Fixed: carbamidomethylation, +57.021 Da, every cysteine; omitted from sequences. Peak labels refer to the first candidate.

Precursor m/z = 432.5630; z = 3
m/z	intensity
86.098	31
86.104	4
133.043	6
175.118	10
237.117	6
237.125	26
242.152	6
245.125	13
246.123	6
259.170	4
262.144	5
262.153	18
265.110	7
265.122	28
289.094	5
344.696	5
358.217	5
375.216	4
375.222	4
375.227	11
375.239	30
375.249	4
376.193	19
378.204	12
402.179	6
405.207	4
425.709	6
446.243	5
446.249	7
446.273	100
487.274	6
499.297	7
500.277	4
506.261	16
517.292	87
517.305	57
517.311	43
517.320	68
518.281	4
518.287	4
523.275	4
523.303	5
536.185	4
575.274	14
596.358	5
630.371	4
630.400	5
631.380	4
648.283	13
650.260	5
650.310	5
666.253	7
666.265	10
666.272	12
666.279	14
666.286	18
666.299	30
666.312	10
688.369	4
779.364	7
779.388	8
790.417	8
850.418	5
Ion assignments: 175.118 is y1 +R | 262.153 is y2 +S | 375.239 is y3 +I | 446.273 is y4 +A | 517.311 is y5 +A | 630.400 is y6 +I | 790.417 is y7 +C | 265.122 is b2 +TY | 378.204 is b3 +I | 506.261 is b4 +Q | 666.286 is b5 +C | 779.364 is b6 +I | 850.418 is b7 +A | 245.125 is y2-NH3 | 499.297 is y5-H2O | 500.277 is y5-NH3 | 648.283 is b5-H2O | 237.125 is a2 | 242.152 is internal IQ | 402.179 is internal IQC | 86.098 is Imm-L/I | 133.043 is Imm-C(cam)
Likeliest peptide: TYIQCIAAISR [high]
Modified residues: only the fixed ones | Chemical formula: C56H94N16O17S | Calculated monoisotopic mass: 1294.6704 Da | Intensity explained: 46% | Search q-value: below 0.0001 | Protein match: Cullin-associated NEDD8-dissociated protein 1 (CAND1, Q86VP6) | Position in protein: 233-243 | Protein's organism: Homo sapiens | Order taken from the database: T1-Y2

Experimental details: Sampled organism(s): Homo sapiens. Tryptic peptides from 4 µg cell lysate, injected onto 2 m monolithic silica C18 capillary column (100 µm i.d.), 8 h gradient at 500 nL/min, TripleTOF 5600. Sample conditions: material: induced pluripotent stem cells; strain: 32R1-P32. Digestion was done with trypsin. Acquisition instrument: TripleTOF 5600.